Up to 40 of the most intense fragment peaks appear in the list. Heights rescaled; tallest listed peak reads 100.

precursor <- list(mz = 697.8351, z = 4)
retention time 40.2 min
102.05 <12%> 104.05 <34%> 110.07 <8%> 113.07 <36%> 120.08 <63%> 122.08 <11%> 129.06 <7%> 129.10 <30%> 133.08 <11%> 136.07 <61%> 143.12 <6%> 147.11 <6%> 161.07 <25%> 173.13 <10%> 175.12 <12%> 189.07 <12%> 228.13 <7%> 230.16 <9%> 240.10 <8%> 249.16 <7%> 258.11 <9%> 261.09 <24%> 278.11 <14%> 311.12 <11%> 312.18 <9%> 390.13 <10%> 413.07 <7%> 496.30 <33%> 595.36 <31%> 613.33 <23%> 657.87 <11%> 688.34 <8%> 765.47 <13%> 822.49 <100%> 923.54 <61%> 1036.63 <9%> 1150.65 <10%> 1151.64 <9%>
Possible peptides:
  GMMEEAGFEQTTYYNLTGGIVALHR	0.90
Modifications: none
Theoretical neutral mass: 2787.2996 Da
Precursor mass error: +4.2 ppm
Bonds covered: 10 of 24
Source protein: Ubiquinone/menaquinone biosynthesis C-methyltransferase UbiE (ubiE, Q9KVQ6)
Position in protein: 232-256
Protein's organism: Vibrio cholerae
Peaks accounted for:
y8 822.49
Imm-F 120.08
Imm-Y 136.07
y9 923.54
Imm-M 104.05
y4 496.30
y5 595.36
a2 161.07
ME internal 261.09
YN internal 278.11
y7 765.47
Imm-E 102.05
b2 189.07
y1 175.12
MEE internal 390.13
y11 1150.65
y10 1036.63
EQ internal 258.11
y2 312.18
EQ-H2O internal 240.10
Imm-H 110.07
AG internal 129.06
NL internal 228.13

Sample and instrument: Species sampled: Vibrio cholerae O1 biovar El Tor str. N16961. Recorded for this sample: material: cell lysate immunoprecipitate; genotype: wild type with SPA-tagged vcdP over-expression plasmid; treatment: anti-FLAG pull-down; medium: LB; time: mid-log phase. Peptides were generated by digestion with trypsin. MS2 spectra: HCD, acquired on Q Exactive Plus.